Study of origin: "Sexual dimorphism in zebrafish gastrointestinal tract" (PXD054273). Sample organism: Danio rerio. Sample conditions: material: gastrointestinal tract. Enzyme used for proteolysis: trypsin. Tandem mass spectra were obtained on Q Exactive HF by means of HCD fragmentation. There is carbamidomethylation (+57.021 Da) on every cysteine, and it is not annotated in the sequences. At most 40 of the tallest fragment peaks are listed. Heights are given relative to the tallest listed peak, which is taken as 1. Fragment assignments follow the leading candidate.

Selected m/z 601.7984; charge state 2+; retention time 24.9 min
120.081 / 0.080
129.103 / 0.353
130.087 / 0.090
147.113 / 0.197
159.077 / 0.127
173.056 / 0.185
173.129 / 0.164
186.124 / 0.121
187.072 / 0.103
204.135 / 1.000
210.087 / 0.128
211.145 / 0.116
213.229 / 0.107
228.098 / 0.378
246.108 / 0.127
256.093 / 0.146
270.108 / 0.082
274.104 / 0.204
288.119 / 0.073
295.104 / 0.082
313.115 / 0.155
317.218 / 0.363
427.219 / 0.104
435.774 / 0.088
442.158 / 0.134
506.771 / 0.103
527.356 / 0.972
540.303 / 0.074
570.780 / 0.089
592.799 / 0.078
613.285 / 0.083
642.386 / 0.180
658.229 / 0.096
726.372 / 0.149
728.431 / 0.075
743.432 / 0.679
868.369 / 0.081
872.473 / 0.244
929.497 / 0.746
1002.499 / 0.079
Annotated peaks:
- y1+ +K, 147.113
- y2+ +G, 204.135
- y3+ +I, 317.218
- y5+ +PL, 527.356
- y6+ +D, 642.386
- y7+ +T, 743.432
- y8+ +E, 872.473
- y9+ +G, 929.497
- b2+ +DG, 173.056
- b3+ +T, 274.104
- y1-H2O+, 129.103
- y1-NH3+, 130.087
- y2-H2O+, 186.124
- y10-H2O++, 506.771
- b3-H2O+, 256.093
- b4-H2O+, 313.115
- b5-H2O+, 442.158
- b7-H2O+, 658.229
- b9-H2O+, 868.369
- a3+, 246.108
- prec-H2O++, 592.799
- int. GT, 159.077
- int. GE, 187.072
- int. PL, 211.145
- int. TGE-H2O, 270.108
- int. TGE, 288.119
- int. TDPL, 427.219
What it could be:
  DGTGETDPLIGK (99%)
Modifications: none
Mass error: -0.3 ppm
Explained intensity: 81%
Backbone bonds with an ion: 9 of 11
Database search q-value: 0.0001
From protein: Cubilin (cubn, A0A8M9PME6)
Species: Danio rerio
Order not fixed by the main ion series: D1-G2, P8-L9